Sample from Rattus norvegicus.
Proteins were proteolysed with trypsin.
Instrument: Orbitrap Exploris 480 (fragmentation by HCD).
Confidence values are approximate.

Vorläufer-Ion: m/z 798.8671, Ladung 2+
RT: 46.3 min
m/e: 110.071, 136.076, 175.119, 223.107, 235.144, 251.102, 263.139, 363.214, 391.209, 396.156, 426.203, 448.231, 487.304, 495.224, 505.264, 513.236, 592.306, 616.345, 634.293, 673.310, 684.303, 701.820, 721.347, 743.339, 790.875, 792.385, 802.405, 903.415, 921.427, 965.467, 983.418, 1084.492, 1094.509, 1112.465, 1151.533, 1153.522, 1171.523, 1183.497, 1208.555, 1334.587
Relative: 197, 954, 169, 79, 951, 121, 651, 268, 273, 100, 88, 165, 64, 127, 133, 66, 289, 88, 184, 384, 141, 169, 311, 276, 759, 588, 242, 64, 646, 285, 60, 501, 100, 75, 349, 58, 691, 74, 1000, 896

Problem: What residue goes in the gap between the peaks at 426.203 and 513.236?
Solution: Subtraction gives 87.033, which matches the residue mass of serine (S) (87.032).

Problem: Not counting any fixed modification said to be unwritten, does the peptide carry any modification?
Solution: No, nothing to report.

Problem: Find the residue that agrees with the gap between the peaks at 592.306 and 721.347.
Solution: The gap comes to 129.041. The residue that fits is glutamate (E), residue mass 129.043.

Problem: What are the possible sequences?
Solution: YVYSYEAESSSGVR
Estimated probability: 0.99
Alternative assignments: nothing close

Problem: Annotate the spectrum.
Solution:
| m/z | ion |
|---|---|
| 136.08 | imm Y |
| 175.12 | y1 |
| 223.11 | YS-CO internal |
| 235.14 | a2 |
| 251.10 | YS internal |
| 263.14 | b2 |
| 426.20 | b3 |
| 495.22 | b4-H2O |
| 513.24 | b4 |
| 592.31 | y6 |
| 721.35 | y7 |
| 792.39 | y8 |
| 903.42 | y9-H2O |
| 921.43 | y9 |
| 1084.49 | y10 |
| 1153.52 | y11-H2O |
| 1171.52 | y11 |
| 1334.59 | y12 |

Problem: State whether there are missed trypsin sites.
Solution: Missed sites: 0.